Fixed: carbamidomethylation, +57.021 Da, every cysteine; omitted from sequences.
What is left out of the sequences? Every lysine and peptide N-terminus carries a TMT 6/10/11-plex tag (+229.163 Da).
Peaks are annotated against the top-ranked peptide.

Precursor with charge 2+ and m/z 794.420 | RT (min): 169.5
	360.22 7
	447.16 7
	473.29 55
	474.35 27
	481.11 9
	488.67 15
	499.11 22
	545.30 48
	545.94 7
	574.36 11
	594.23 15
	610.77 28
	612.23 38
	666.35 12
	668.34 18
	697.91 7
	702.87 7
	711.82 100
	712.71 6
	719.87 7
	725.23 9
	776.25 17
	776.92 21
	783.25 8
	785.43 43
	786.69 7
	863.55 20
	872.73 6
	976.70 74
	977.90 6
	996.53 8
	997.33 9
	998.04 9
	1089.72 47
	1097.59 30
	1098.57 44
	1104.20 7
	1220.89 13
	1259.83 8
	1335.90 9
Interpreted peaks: a3+ at 473.29, y4-H2O+ at 481.11, y4+ at 499.11, y5-H2O+ at 594.23, y5+ at 612.23, y6+ at 725.23, precursor-H2O++ at 785.43, b6+ at 863.55, y7+ at 872.73, b7+ at 976.70, b7+ isotope at 977.90, b8+ at 1089.72, b9+ at 1220.89, y11+ at 1259.83, b10+ at 1335.90
Assignment: VTANTFIIMDSF (0.99)
Molecular formula: C70[13C]4H115N14[15N]O21S | Monoisotopic mass: 1586.8217 Da | Explained intensity: 45% | Protein match: COP9 signalosome complex subunit 5 (PAPYR_10535, A0ABQ8U5U2) | Position in protein: 70-81 | Species: Paratrimastix pyriformis | Observed mass: 1586.825 Da | Cleavage: one end was not made by the enzyme | Residues whose order the peaks leave open: T2-T5, S11-F12

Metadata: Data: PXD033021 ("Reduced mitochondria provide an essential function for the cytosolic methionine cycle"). The sample material stems from Paratrimastix pyriformis. Sample details: material: cells; tmt channels: differential centrifugation subcellular fractions (LOPIT). Digestion was done with trypsin. MS2 spectra: CID, acquired on Orbitrap Fusion. The fragment scans are low resolution (about ±0.5 m/z).